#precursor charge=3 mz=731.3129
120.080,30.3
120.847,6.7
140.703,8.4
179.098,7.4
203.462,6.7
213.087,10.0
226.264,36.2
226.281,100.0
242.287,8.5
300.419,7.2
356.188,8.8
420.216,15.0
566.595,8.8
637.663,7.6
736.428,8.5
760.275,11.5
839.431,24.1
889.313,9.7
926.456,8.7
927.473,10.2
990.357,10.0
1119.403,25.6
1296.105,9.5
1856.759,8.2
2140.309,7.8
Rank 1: DEDREDETEFSPFYGIDK
Conf.: 0.90
Chemical formula: C95H134N22O38 | Calculated mass: 2190.9229 Da | Mass error: -2.8 ppm | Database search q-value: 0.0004 | Protein: Coatomer subunit gamma (CHLRE_06g310750v5, A0A2K3DRN1) | Organism: Chlamydomonas reinhardtii | Measured neutral mass: 2190.917 Da
Annotation:
* 839.431 = y7
* 420.216 = y7^2
* 926.456 = y8
* 760.275 = b6
* 889.313 = b7
* 990.357 = b8
* 1119.403 = b9
* 120.080 = imm(F)

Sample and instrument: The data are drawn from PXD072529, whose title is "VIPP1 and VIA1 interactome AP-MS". The study's record names Synechocystis sp. PCC 6803 and Chlamydomonas reinhardtii. Sample details: extract: co-immunoprecipitation eluate, in-gel trypsin digest. For digestion, trypsin was used. Fragmentation method: HCD.